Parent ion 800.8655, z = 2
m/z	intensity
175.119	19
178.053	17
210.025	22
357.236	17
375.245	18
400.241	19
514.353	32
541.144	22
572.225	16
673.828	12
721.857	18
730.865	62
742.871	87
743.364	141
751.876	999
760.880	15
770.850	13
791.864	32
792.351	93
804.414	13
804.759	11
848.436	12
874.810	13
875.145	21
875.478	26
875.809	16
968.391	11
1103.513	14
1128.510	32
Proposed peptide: RSRS[Phospho]GEGEVSGLMR
Certainty: 65%
Runners-up: RSRSGEGEVS[Phospho]GLMR (prob. 5%)
Positional isomers that this scan does not fully resolve.
Measured neutral mass: 1599.716 Da
Peak identities (first sequence): 175.119 = y1, 400.241 = b3, 673.828 = y13-98^2+, 751.876 = prec-98^2+, 791.864 = prec-18^2+, 792.351 = prec-17^2+, 848.436 = y8, 1103.513 = y11-98

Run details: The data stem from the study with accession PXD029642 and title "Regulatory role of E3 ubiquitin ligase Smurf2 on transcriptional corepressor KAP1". The sample originates from Homo sapiens. Sample details: strain: HEK293T; material: cells; genotype: FLAG-KAP1 overexpression. Protease used: trypsin. Instrument: Q Exactive; fragmentation: HCD.